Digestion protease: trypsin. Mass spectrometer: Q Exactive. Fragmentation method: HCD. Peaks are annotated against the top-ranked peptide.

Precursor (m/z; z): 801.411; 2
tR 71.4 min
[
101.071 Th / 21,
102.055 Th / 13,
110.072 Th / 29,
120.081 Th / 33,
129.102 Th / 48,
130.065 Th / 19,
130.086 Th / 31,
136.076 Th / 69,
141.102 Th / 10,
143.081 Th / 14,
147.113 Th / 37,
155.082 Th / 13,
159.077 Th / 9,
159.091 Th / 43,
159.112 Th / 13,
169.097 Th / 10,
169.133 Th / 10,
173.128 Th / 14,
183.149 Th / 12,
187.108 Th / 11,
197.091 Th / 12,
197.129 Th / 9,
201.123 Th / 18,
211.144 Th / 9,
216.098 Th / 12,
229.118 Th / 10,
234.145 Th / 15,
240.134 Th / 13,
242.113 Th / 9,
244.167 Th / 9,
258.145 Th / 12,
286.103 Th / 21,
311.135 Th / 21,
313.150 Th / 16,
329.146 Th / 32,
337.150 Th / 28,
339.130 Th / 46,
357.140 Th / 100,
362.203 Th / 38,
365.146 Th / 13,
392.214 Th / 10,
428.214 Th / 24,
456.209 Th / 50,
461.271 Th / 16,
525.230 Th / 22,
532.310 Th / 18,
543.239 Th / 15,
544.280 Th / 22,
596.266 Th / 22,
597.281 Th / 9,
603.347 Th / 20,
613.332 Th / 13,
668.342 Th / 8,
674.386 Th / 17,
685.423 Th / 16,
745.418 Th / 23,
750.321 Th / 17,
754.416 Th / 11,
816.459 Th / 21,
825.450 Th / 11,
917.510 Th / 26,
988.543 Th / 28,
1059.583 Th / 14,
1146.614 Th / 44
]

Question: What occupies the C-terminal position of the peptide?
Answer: K, that is, lysine.

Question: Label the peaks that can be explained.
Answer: 147.113 = y1 +K, 362.203 = y3 +SQ, 461.271 = y4 +V, 532.310 = y5 +A, 603.347 = y6 +A, 674.386 = y7 +A, 745.418 = y8 +A, 816.459 = y9 +A, 917.510 = y10 +T, 988.543 = y11 +A, 1059.583 = y12 +A, 1146.614 = y13 +S, 286.103 = b3 +(pyro)-QSS, 357.140 = b4 +A, 456.209 = b5 +V, 543.239 = b6 +S, 129.102 = y1-H2O, 130.086 = y1-NH3, 258.145 = y2-NH3, 339.130 = b4-H2O, 525.230 = b6-H2O, 596.266 = b7-H2O, 329.146 = a4, 428.214 = a5, 143.081 = AA internal, 159.077 = SA internal, 159.112 = VS-CO internal, 169.097 = VS-H2O internal, 187.108 = VS internal, 216.098 = SQ internal, 101.071 = immonium Q

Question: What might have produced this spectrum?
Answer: (pyro)-QSSAVSAATAAAAAVSQK
Match confidence: high, 99%

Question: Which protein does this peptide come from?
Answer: BcDNA.LD23634 (BcDNA.LD23634, Q9V3Y5), residues 792 to 809.

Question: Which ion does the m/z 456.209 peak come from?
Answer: The ion b5 gives the peak at m/z 456.209; it corresponds to the first 5 residues (QSSAV), charge 1+.

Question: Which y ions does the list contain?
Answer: y1, y3, y4, y5, y6, y7, y8, y9, y10, y11, y12 and y13.